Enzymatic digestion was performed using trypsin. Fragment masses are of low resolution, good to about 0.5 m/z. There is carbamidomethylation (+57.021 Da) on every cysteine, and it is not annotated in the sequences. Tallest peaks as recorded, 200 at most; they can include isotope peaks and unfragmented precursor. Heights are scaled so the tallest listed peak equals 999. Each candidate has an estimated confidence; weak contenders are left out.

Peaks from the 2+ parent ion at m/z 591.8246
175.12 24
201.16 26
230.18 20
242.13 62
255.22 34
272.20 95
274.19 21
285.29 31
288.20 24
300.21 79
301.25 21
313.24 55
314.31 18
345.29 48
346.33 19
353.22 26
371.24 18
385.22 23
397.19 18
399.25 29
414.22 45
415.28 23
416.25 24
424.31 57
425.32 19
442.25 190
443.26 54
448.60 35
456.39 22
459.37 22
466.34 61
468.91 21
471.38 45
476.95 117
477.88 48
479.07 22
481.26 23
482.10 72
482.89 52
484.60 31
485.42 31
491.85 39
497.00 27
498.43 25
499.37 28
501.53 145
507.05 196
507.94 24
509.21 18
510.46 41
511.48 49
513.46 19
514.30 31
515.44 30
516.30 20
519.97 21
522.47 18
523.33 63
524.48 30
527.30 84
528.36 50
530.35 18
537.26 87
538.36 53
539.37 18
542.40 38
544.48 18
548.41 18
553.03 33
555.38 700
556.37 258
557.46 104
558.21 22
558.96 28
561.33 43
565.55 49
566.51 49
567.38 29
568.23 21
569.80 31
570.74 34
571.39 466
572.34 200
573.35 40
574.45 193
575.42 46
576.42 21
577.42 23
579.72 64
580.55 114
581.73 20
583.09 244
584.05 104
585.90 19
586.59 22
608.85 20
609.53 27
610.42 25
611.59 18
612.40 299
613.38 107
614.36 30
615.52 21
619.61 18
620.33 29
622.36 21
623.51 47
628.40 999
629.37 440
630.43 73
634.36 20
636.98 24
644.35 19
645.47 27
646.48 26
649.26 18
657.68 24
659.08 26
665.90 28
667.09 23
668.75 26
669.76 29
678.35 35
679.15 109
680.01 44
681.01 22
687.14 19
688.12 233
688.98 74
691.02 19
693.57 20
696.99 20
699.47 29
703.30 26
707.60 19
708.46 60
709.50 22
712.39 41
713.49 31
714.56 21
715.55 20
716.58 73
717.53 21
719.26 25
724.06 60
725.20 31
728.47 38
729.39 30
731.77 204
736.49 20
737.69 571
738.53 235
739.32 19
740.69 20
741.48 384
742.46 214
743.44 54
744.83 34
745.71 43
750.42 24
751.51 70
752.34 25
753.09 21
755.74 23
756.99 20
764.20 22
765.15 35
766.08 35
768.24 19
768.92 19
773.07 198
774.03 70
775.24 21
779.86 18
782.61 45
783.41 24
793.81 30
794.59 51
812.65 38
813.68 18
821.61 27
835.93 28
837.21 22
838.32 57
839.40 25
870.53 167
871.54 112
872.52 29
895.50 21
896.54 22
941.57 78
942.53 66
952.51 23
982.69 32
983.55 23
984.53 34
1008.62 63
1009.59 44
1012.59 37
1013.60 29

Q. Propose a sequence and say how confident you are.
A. GLAAELGPEGIR
Confidence in the match: 0.99

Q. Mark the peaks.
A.
- 175.12: y1
- 285.29: a4
- 288.20: y2
- 313.24: b4
- 345.29: y3
- 424.31: b5-H2O
- 425.32: b5-H2O iso1
- 442.25: b5
- 443.26: b5 iso1
- 507.05: y10(2+)
- 555.38: b6
- 556.37: b6 iso1
- 571.39: y5
- 572.34: y5 iso1
- 583.09: parent-H2O(2+)
- 612.40: b7
- 613.38: b7 iso1
- 628.40: y6
- 629.37: y6 iso1
- 741.48: y7
- 742.46: y7 iso1
- 870.53: y8
- 871.54: y8 iso1
- 895.50: b10
- 941.57: y9
- 1008.62: b11
- 1009.59: b11 iso1
- 1012.59: y10
- 1013.60: y10 iso1

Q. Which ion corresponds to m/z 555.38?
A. m/z: 555.38 | Ion: b6 | Description: the first 6 residues (GLAAEL), charge 1+

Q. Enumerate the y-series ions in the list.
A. y1, y2, y3, y5, y6, y7, y8, y9 and y10.

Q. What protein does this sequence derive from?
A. Ketoreductase domain-containing protein (CHLRE_03g191850v5, A8IWD2), residues 181 to 192.

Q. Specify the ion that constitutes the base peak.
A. Ion y6 is the peak at m/z 628.40: the last 6 residues (GPEGIR), charge 1+.